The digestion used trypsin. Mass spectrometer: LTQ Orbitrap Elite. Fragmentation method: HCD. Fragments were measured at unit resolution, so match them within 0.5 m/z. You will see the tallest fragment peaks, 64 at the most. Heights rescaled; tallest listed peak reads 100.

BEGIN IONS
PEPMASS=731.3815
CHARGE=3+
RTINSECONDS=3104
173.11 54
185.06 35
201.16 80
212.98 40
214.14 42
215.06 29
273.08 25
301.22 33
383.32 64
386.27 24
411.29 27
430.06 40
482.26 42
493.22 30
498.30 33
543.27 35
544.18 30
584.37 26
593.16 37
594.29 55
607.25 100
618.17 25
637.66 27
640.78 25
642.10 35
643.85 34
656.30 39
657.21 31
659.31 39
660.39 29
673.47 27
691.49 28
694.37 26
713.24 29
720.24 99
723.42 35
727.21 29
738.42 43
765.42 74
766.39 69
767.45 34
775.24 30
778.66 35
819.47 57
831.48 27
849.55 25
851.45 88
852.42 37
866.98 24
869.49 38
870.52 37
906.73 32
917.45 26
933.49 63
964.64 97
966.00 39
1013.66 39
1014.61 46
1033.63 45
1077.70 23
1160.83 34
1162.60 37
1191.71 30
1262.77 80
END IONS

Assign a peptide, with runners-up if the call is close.
VLGGFNAPISGFVNVLNGNM(ox)R
Confidence: 0.99

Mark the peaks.
493.22 y4
498.30 b11-H2O²⁺
607.25 y5
659.31 b7
720.24 y6
738.42 b8-H2O
819.47 y7
869.49 b9
933.49 y8

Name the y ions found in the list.
y4, y5, y6, y7 and y8.

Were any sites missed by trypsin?
None present.

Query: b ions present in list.
b7 and b9.